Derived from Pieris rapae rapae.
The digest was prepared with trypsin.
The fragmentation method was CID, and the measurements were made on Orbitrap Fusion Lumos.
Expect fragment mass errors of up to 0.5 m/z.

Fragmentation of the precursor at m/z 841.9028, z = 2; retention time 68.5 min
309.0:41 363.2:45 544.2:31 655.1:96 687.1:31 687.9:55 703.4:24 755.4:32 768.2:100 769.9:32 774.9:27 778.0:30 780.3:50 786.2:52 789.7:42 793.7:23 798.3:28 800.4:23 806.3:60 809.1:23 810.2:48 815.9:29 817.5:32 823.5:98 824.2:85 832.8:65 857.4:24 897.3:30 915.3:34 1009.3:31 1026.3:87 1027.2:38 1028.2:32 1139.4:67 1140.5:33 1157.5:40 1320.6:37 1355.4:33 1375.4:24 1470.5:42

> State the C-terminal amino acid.
Lysine (K)

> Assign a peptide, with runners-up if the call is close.
IVDSELEEIEYSEK (secure)

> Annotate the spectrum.
y3 at 363.2, b5 at 544.2, y5 at 655.1, y6 at 768.2, b7 at 786.2, p-18^2+ at 832.8, y7 at 897.3, b8 at 915.3, y8 at 1026.3, y8 isotope at 1027.2, y9 at 1139.4, y9 isotope at 1140.5, b10 at 1157.5, b11 at 1320.6, y11 at 1355.4, y12 at 1470.5

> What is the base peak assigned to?
m/z 768.2 is assigned as y6, that is, the last 6 residues (IEYSEK), charge 1+.

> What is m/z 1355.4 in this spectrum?
m/z 1355.4 is labelled y11, which refers to the last 11 residues (SELEEIEYSEK), charge 1+.